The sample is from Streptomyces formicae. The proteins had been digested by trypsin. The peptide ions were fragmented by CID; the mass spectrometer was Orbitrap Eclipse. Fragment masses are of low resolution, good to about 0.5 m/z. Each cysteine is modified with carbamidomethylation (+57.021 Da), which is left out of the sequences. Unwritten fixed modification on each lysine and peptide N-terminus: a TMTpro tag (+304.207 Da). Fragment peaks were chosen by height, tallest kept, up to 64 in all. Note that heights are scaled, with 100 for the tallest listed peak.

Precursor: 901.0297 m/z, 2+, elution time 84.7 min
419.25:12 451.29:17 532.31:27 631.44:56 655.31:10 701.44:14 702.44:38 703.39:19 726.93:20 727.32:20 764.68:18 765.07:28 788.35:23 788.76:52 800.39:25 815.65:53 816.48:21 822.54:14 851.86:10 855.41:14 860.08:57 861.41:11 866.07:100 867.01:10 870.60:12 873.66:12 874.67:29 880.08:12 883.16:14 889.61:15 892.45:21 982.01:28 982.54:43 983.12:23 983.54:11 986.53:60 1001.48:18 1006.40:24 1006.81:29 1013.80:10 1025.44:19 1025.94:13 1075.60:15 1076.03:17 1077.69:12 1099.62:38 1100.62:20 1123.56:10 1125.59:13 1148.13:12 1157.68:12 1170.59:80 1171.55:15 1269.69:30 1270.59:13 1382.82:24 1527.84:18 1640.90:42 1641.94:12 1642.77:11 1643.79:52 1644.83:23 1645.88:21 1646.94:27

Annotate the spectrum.
701.44,y_7
800.39,y_8
986.53,y_10
1099.62,y_11
1170.59,y_12
1269.69,y_13
1382.82,y_14
419.25,b_1
532.31,b_2
631.44,b_3
702.44,b_4
815.65,b_5
1001.48,b_7
1157.68,b_9
1527.84,b_13
703.39,b_4 isotope
816.48,b_5 isotope
1171.55,y_12 isotope
1270.59,y_13 isotope

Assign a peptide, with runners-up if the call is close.
NLVAIGEVGLAGEVR
Estimated confidence: near certain

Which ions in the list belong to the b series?
b1, b2, b3, b4, b5, b7, b9 and b13.

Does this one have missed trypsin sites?
Zero.

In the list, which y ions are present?
y7, y8, y10, y11, y12, y13 and y14.

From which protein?
DNA repair protein RadA (radA, A0A291QD67), residues 394 to 408.